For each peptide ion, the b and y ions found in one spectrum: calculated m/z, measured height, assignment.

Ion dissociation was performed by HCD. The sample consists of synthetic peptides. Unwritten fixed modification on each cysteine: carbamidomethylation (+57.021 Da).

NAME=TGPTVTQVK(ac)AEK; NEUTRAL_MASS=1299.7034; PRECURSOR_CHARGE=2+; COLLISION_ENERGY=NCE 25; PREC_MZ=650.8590
peak;Mass;RA;assignment
1;571.8244;1000;y10(2+)
2;845.4727;730;y7
3;944.5411;160;y8
4;456.2453;120;b5
5;600.3351;110;y11(2+)
6;744.4250;110;y6
7;1045.5887;90;y9
8;347.1925;70;y3
9;517.2980;70;y4
10;616.3665;70;y5
11;357.1768;50;b4
12;147.1128;40;y1
13;276.1554;30;y2
14;784.4199;30;b8
15;954.5255;30;b9
16;1142.6416;30;y10
17;1154.6052;30;b11
18;159.0764;20;b2
19;256.1292;20;b3
20;557.2930;20;b6
21;685.3515;20;b7
22;1025.5626;10;b10

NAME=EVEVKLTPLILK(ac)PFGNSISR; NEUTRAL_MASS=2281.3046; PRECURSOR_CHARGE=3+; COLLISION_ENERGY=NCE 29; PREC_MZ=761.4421
peak;Mass;RA;assignment
1;877.4526;1000;y8
2;439.2299;230;y8(2+)
3;1122.6769;90;b10
4;633.3315;80;y6
5;799.4560;80;b7
6;1047.5582;80;y9
7;1235.7610;80;b11
8;1009.5928;70;b9
9;524.2827;60;y9(2+)
10;780.3999;60;y7
11;1160.6422;50;y10
12;698.4083;30;b6
13;1405.8665;30;b12
14;175.1190;20;y1
15;358.1609;20;b3
16;457.2293;20;b4
17;229.1183;10;b2
18;576.3100;10;y5

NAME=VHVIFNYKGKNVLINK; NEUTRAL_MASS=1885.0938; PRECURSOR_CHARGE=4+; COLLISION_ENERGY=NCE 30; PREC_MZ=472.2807
peak;Mass;RA;assignment
1;237.1346;1000;b2
2;261.1557;900;y2
3;487.3239;820;y4
4;374.2398;790;y3
5;336.2030;530;b3
6;147.1128;350;y1
7;596.3555;300;b5
8;449.2871;200;b4
9;719.4142;180;y12(2+)
10;593.8402;130;b10(2+)
11;645.8801;120;y11(2+)
12;650.8617;110;b11(2+)
13;586.3923;90;y5
14;244.1656;70;y4(2+)
15;434.2435;70;b11(3+)
16;396.2292;60;b10(3+)
17;467.2664;50;b12(3+)
18;775.9563;50;y13(2+)

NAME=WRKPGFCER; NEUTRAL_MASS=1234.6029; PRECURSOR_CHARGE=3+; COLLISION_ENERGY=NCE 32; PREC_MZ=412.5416
peak;Mass;RA;assignment
1;464.1922;1000;y3
2;668.2820;840;y5
3;175.1190;450;y1
4;611.2606;450;y4
5;471.2827;380;b3
6;525.2691;340;y8(2+)
7;765.3348;340;y6
8;343.1877;230;b2
9;383.1711;230;y6(2+)
10;304.1616;220;y2
11;625.3569;90;b5
12;232.5997;40;y3(2+)
13;306.1339;40;y4(2+)
14;531.2529;40;b8(2+)
15;284.6714;30;b4(2+)
16;386.7163;30;b6(2+)
17;466.7316;30;b7(2+)
18;236.1450;20;b3(2+)
19;447.2185;20;y7(2+)
20;772.4253;20;b6
21;893.4298;20;y7

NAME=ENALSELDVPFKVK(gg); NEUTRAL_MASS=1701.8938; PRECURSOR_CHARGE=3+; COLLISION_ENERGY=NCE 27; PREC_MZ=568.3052
peak;Mass;RA;assignment
1;732.4403;1000;y5
2;366.7238;680;y5(2+)
3;872.3996;190;b8
4;635.3875;100;y4
5;315.1299;90;b3
6;428.2140;70;b4
7;488.3191;70;y3
8;644.2886;70;b6
9;360.2242;60;y2
10;946.5356;60;y7
11;261.1557;40;y1
12;416.2580;40;y6(2+)
13;831.5087;40;y6
14;244.0928;30;b2
15;757.3727;30;b7
16;515.2460;20;b5
17;638.3508;20;y10(2+)
18;971.4680;20;b9
19;1059.6198;20;y8
20;694.8928;10;y11(2+)
21;730.4114;10;y12(2+)

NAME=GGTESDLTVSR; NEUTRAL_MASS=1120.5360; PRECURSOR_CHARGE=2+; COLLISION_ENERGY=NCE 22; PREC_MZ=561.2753
peak;Mass;RA;assignment
1;777.4101;1000;y7
2;462.2671;460;y4
3;690.3781;410;y6
4;262.1510;300;y2
5;504.2538;290;y9(2+)
6;575.3511;270;y5
7;906.4527;270;y8
8;361.2194;210;y3
9;216.0979;190;b3
10;345.1405;180;b4
11;660.2835;120;b7
12;432.1725;90;b5
13;547.1995;90;b6
14;761.3312;60;b8
15;175.1190;50;y1
16;453.7300;40;y8(2+)
17;860.3996;40;b9
18;532.7646;30;y10(2+)
19;947.4316;20;b10
20;1007.5004;10;y9

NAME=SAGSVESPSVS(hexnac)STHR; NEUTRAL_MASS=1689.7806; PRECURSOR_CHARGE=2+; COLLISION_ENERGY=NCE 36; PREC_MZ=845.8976
peak;Mass;RA;assignment
1;1073.5222;1000;y8
2;1289.5968;600;y10
3;1160.5542;580;y9
4;303.1299;360;b4
5;159.0764;350;b2
6;175.1190;300;y1
7;216.0979;220;b3
8;312.1779;190;y2
9;402.1983;80;b5
10;790.3690;80;y5

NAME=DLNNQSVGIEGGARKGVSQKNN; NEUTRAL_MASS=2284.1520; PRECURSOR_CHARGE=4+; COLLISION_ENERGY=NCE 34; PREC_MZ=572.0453
peak;Mass;RA;assignment
1;757.9053;1000;y15(2+)
2;672.8525;820;y13(2+)
3;608.3312;750;y12(2+)
4;133.0608;360;y1
5;229.1183;350;b2
6;850.9556;330;y17(2+)
7;807.4395;220;y16(2+)
8;505.6060;210;y15(3+)
9;729.3946;160;y14(2+)
10;247.1037;150;y2
11;375.1987;130;y3
12;448.9041;120;y13(3+)
13;567.6395;100;y17(3+)
14;579.8206;100;y11(2+)
15;343.1612;90;b3
16;590.2892;90;y5
17;457.2041;70;b4
18;538.6288;70;y16(3+)
19;585.2627;70;b5
20;672.2947;60;b6
21;914.9849;60;y18(2+)
22;405.8899;50;y12(3+)
23;486.5988;50;y14(3+)
24;551.3098;50;y10(2+)
25;686.3542;40;y20(3+)
26;746.3792;40;y7
27;828.3846;40;b8
28;503.2572;30;y4
29;515.7913;30;y9(2+)
30;637.6608;30;b19(3+)
31;648.3400;30;y19(3+)
32;252.1323;20;y4(2+)
33;680.3591;20;b20(3+)
34;689.3577;20;y6
35;718.3734;20;b21(3+)
36;295.6483;10;y5(2+)
37;344.1966;10;y9(3+)

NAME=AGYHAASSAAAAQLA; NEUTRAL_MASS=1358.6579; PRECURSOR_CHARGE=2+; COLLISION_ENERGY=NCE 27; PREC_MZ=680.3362
peak;Mass;RA;assignment
1;479.7225;1000;b11(2+)
2;444.2039;570;b10(2+)
3;515.2410;540;b12(2+)
4;958.4377;460;b11
5;1029.4749;350;b12
6;887.4006;330;b10
7;1157.5334;250;b13
8;635.8124;240;b14(2+)
9;203.1390;210;y2
10;579.2703;170;b13(2+)
11;816.3635;140;b9
12;408.6854;80;b9(2+)
13;658.2944;70;b7
14;331.1976;60;y3
15;500.2252;60;b5
16;571.2623;60;b6

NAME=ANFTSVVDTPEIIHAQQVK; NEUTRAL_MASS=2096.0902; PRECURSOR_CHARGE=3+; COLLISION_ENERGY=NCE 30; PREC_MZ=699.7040
peak;Mass;RA;assignment
1;186.0873;1000;b2
2;581.8326;750;y10(2+)
3;1162.6578;750;y10
4;739.4041;720;y13(2+)
5;632.3564;650;y11(2+)
6;689.8699;480;y12(2+)
7;710.3944;470;y6
8;823.4785;450;y7
9;832.4543;370;y15(2+)
10;333.1557;340;b3
11;788.9383;280;y14(2+)
12;573.3355;240;y5
13;882.9781;240;y16(2+)
14;1378.7325;230;y12
15;147.1128;140;y1
16;434.2034;130;b4
17;936.5625;120;y8
18;1263.7056;120;y11
19;246.1812;80;y2
20;956.5124;80;y17(2+)
21;1065.6051;80;y9
22;355.7008;70;y6(2+)
23;1477.8009;60;y13
24;374.2398;50;y3
25;412.2429;50;y7(2+)
26;468.7849;30;y8(2+)
27;533.3062;30;y9(2+)
28;521.2354;20;b5
29;620.3038;20;b6

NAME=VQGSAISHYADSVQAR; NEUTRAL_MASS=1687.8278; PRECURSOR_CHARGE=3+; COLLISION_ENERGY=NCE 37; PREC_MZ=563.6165
peak;Mass;RA;assignment
1;909.4424;1000;y8
2;746.3792;770;y7
3;560.3151;580;y5
4;1133.5334;580;y10
5;523.7543;330;y9(2+)
6;1046.5013;310;y9
7;675.3420;300;y6
8;228.1343;250;b2
9;567.2703;240;y10(2+)
10;731.3577;220;y14(2+)
11;175.1190;160;y1
12;374.2146;110;y3
13;659.3309;70;y12(2+)
14;623.8124;60;y11(2+)
15;722.3468;60;b14(2+)
16;246.1561;50;y2
17;473.2831;50;y4
18;1246.6174;50;y11
19;285.1557;40;b3
20;338.1747;40;y6(2+)
21;702.8469;40;y13(2+)
22;658.3175;20;b13(2+)

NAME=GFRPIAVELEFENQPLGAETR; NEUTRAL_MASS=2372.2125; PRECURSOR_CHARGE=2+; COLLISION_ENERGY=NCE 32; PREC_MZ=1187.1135
peak;Mass;RA;assignment
1;361.1983;1000;b3
2;276.1666;800;y2
3;175.1190;380;y1
4;743.4046;290;y7
5;1503.7438;280;y13
6;871.4632;270;y8
7;870.4832;250;b8
8;985.5061;240;y9
9;1261.6172;210;y11
10;1112.6099;190;b10
11;533.2678;120;y5
12;1388.7208;100;b12
13;1630.8224;90;b14
14;741.4406;80;b7
15;1158.6028;80;y20(2+)
16;476.2463;60;y4
17;571.3351;60;b5
18;983.5673;60;b9
19;1802.8920;60;y16
20;205.0972;50;b2
21;1259.6783;50;b11
22;1731.8549;50;y15
23;642.3722;40;b6
24;1502.7638;40;b13

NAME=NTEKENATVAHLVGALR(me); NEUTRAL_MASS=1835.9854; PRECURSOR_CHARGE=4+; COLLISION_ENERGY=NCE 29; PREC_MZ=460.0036
peak;Mass;RA;assignment
1;529.3456;1000;y5
2;430.2773;940;y4
3;642.4297;670;y6
4;525.8246;640;y10(2+)
5;390.2480;480;y7(2+)
6;475.3007;430;y9(2+)
7;425.7665;390;y8(2+)
8;574.9881;200;y16(3+)
9;682.8859;190;y13(2+)
10;779.4886;180;y7
11;850.5258;170;y8
12;498.2913;150;y14(3+)
13;618.3646;150;y12(2+)
14;561.3431;120;y11(2+)
15;189.1346;110;y1
16;216.0979;90;b2
17;373.2558;80;y3
18;541.3055;40;y15(3+)
19;302.2187;30;y2
20;746.9333;30;y14(2+)
21;321.7185;20;y6(2+)

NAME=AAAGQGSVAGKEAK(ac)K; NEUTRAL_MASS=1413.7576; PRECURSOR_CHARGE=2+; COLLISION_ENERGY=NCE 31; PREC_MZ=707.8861
peak;Mass;RA;assignment
1;1016.5735;1000;y10
2;636.8489;790;y13(2+)
3;773.4516;710;y7
4;601.3304;570;y12(2+)
5;702.4145;490;y6
6;959.5520;290;y9
7;872.5200;270;y8
8;143.0815;260;b2
9;317.2183;210;y2
10;1201.6536;210;y12
11;214.1186;190;b3
12;517.2980;190;y4
13;147.1128;180;y1
14;388.2554;180;y3
15;672.3675;180;y14(2+)
16;572.8196;160;y11(2+)
17;271.1401;150;b4
18;399.1987;150;b5
19;1144.6321;110;y11
20;1268.6593;110;b14
21;645.3930;90;y5
22;1098.5538;90;b13
23;508.7904;80;y10(2+)
24;1027.5167;80;b12
25;1272.6907;80;y13
26;456.2201;50;b6
27;642.3206;40;b8
28;543.2521;20;b7
29;634.8333;20;b14(2+)
30;713.3577;20;b9
31;898.4741;20;b11